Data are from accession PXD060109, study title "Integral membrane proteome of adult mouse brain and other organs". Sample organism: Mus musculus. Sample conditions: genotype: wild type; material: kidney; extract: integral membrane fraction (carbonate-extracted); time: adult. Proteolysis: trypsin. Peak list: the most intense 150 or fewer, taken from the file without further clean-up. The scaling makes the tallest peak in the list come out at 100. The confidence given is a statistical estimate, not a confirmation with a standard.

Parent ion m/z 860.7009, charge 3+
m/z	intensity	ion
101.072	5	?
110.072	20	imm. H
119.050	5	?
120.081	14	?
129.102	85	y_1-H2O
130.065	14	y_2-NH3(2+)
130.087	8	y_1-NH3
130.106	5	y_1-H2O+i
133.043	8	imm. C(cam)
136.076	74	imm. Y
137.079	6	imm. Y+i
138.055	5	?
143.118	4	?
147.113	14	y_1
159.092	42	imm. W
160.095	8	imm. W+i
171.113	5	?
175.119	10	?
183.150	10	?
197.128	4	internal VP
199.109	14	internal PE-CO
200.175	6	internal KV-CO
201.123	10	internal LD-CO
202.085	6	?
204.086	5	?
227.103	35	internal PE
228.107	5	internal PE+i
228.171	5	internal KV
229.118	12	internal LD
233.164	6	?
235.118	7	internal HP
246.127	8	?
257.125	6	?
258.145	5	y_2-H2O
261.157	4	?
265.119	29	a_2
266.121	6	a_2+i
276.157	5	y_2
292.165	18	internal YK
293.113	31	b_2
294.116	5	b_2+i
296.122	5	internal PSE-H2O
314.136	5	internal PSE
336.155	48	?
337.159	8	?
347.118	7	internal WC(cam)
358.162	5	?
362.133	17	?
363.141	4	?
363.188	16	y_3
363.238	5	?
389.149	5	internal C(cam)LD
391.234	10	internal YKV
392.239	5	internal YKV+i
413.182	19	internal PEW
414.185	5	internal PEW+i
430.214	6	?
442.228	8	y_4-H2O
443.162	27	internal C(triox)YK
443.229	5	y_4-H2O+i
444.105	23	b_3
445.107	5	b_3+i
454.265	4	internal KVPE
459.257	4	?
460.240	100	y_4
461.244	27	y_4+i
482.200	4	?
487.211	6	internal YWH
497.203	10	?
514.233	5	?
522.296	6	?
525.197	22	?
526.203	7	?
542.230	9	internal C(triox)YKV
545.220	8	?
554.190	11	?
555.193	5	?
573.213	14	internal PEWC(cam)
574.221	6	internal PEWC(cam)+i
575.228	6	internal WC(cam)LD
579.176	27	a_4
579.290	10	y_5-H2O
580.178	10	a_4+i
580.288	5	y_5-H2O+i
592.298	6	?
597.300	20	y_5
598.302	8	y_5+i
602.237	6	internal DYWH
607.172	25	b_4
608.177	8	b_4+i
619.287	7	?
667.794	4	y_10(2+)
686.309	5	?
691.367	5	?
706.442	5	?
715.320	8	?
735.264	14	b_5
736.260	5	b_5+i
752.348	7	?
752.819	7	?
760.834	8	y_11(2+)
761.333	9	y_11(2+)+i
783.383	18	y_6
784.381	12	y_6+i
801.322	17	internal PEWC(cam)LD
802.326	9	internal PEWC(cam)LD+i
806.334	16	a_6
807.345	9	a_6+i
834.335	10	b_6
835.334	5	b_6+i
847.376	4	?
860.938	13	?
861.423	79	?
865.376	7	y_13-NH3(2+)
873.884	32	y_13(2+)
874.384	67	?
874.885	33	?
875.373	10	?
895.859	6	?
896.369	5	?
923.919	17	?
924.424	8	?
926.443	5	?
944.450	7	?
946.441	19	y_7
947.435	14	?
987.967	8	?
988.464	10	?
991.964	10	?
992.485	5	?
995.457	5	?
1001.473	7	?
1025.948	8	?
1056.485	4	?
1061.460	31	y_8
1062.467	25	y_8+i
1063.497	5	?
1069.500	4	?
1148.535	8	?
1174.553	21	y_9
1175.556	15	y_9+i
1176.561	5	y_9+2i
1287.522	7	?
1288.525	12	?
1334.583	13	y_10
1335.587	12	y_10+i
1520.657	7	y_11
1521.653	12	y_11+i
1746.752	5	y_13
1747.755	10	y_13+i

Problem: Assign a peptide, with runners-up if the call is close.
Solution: YEC(triox)YKVPEWC(cam)LDYWHPSEK
Chance of being right: 90%

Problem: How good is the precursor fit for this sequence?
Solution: The mass error is +1.4 ppm, as the calculated m/z is 860.6997.

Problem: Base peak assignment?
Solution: That peak, m/z 460.240, is y_4: the last 4 residues (PSEK), charge 1+.